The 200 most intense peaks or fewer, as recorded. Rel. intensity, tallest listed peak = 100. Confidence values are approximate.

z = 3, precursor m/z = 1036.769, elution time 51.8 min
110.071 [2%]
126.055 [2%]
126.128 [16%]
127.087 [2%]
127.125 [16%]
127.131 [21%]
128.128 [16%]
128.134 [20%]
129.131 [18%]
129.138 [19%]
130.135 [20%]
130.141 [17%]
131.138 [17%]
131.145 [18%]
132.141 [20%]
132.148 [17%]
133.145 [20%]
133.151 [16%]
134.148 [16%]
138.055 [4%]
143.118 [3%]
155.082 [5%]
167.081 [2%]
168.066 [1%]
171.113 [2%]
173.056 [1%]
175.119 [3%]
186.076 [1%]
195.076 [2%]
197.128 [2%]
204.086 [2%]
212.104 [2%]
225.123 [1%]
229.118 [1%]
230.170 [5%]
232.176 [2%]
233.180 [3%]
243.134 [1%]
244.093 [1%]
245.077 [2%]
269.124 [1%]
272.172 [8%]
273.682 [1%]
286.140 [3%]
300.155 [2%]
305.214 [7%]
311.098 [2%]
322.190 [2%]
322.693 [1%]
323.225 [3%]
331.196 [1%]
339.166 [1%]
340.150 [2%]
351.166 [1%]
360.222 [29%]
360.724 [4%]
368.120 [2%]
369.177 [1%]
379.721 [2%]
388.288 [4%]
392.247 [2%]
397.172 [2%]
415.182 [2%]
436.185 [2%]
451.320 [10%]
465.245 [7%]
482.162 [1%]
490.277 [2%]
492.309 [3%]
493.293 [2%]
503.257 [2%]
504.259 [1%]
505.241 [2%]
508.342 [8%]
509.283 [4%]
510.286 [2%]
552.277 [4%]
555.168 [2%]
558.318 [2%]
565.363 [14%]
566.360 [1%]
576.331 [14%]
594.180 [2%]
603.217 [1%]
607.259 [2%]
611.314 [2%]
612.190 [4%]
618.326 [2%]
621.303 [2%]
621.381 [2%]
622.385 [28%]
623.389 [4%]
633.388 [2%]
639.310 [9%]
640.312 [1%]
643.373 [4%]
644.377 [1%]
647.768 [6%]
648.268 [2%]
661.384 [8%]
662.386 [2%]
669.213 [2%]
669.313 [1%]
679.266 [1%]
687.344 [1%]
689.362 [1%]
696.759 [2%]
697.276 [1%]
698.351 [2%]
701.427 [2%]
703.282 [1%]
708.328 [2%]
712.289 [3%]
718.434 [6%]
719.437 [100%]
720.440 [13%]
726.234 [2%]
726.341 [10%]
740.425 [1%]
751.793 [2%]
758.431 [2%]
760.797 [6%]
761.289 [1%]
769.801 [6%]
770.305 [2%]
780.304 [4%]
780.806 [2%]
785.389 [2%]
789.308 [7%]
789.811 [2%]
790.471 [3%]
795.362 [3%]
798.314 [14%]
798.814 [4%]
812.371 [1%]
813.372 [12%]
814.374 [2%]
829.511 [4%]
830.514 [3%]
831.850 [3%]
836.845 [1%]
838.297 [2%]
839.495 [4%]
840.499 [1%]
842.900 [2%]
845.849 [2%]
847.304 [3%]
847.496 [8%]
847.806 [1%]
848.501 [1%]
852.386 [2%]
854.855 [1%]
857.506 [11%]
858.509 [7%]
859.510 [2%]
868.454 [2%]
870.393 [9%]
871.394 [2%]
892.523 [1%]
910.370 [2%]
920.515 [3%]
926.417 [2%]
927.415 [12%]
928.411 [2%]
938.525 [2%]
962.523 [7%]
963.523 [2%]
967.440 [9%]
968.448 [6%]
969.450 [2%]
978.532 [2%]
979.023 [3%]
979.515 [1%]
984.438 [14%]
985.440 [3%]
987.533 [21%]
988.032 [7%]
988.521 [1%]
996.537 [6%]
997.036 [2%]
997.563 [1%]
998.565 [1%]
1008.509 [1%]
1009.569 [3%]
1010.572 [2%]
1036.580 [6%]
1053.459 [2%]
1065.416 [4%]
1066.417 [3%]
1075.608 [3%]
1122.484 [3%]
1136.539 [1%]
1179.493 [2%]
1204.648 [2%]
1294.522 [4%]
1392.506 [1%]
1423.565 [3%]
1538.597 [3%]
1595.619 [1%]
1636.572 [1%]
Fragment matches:
  126.128 tag reporter
  127.087 int PG-CO
  127.125 tag reporter
  127.131 tag reporter
  128.128 tag reporter
  128.134 tag reporter
  129.131 tag reporter
  129.138 tag reporter
  130.135 tag reporter
  130.141 tag reporter
  131.138 tag reporter
  131.145 tag reporter
  132.141 tag reporter
  132.148 tag reporter
  133.145 tag reporter
  133.151 tag reporter
  134.148 tag reporter
  143.118 int GL-CO
  155.082 int PG
  171.113 int GL
  173.056 int GD
  212.104 int PGG
  225.123 int LE-H2O
  229.118 int LD
  243.134 int LE
  244.093 int DGA
  245.077 int DE
  269.124 int PGGG
  286.140 int DGL
  300.155 int GLE
  305.214 cleaved tag
  360.222 y_5 2+
  360.724 y_5 2+ iso1
  415.182 int EDGL
  451.320 y_1
  465.245 b_1
  508.342 y_2
  552.277 b_2
  565.363 y_3
  611.314 a_3
  621.303 b_3-H2O
  622.385 y_4
  623.389 y_4 iso1
  639.310 b_3
  640.312 b_3 iso1
  698.351 a_4
  708.328 b_4-H2O
  719.437 y_5
  720.440 y_5 iso1
  726.341 b_4
  790.471 y_6
  795.362 b_5-H2O
  813.372 b_5
  814.374 b_5 iso1
  847.496 y_7
  848.501 y_7 iso1
  852.386 b_6-H2O
  870.393 b_6
  871.394 b_6 iso1
  927.415 b_7
  928.411 b_7 iso1
  962.523 y_8
  963.523 y_8 iso1
  984.438 b_8
  985.440 b_8 iso1
  1053.459 b_9-H3PO4
  1075.608 y_9
  1204.648 y_10
  1392.506 b_12-H3PO4
  1636.572 b_14-H3PO4
Plausible peptides:
1. [TMTpro]-C[Carbamidomethyl]SSSSGGGS[Phospho]S[Phospho]GDEDGLELDGAPGGGK[TMTpro] (very strong)
Modified residues: a TMTpro tag on the N-terminus, carbamidomethylation on C1, phosphorylation on S9, phosphorylation on S10 and a TMTpro tag on K26; Chemical formula: C105[13C]14H194N30[15N]4O56P2S; Intensity explained: 64%; Cleavages seen: 18 of 25; Protein: Protein RCC2 (RCC2, Q9P258); Measured neutral mass: 3107.285 Da; Order not shown by the fragments: S9-L16

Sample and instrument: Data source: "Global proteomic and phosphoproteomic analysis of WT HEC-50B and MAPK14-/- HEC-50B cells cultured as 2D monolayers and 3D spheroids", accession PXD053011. Sampled organism(s): Homo sapiens. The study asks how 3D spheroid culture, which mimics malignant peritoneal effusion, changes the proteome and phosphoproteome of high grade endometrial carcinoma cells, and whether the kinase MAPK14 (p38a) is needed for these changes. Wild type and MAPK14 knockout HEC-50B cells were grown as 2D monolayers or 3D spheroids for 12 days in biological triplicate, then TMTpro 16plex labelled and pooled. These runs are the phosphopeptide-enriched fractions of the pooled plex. Experimental condition: strain: HEC-50B; material: cells; time: 12 days culture; extract: phosphopeptides (Fe-NTA enrichment); mixed conditions: wild type and MAPK14 knockout, 2D monolayer and 3D spheroid; fraction: 4. enzyme=trypsin. Peptides were fragmented with HCD and the spectra were recorded on Orbitrap Exploris 480.